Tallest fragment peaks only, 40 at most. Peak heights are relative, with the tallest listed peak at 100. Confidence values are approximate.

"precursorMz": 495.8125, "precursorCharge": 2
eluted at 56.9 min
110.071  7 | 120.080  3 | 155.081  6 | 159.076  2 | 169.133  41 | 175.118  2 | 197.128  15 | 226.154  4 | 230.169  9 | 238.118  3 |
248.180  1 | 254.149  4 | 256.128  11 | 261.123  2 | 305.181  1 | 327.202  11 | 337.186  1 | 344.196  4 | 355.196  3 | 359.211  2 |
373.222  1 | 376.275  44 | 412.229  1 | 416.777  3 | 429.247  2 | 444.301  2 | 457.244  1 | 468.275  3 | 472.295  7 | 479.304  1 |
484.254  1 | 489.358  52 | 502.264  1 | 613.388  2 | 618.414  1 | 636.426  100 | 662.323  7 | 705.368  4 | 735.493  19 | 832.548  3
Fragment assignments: 376.275 -> y1, 489.358 -> y2, 636.426 -> y3, 735.493 -> y4, 832.548 -> y5, 416.777 -> y5^2, 159.076 -> b2, 256.128 -> b3, 355.196 -> b4, 502.264 -> b5, 618.414 -> y3-H2O, 238.118 -> b3-H2O, 337.186 -> b4-H2O, 484.254 -> b5-H2O, 327.202 -> a4, 155.081 -> GP internal, 169.133 -> PV-CO internal, 197.128 -> PV internal, 254.149 -> GPV internal, 344.196 -> PVF internal, 120.080 -> imm. F, 230.169 -> tag ion
Peptide call: TGPVFLK[+229.1629]
Certainty: 98%
Mods: a TMT 6/10/11-plex tag on K7; Formula: C45[13C]4H80N9[15N]O11; Mass error: -0.8 ppm; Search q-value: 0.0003; Protein's organism: Felis catus; Order taken from the database: T1-G2

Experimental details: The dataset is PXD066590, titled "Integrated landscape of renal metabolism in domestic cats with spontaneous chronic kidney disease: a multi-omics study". Taxonomy: Felis catus. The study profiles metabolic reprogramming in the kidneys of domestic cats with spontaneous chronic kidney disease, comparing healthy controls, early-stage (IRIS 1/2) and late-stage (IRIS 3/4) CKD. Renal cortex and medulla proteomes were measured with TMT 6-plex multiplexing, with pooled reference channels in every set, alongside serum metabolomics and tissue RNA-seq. Recorded for this sample: material: kidney cortex. The enzyme used for digestion was trypsin. Instrument for these spectra: Orbitrap Fusion Lumos.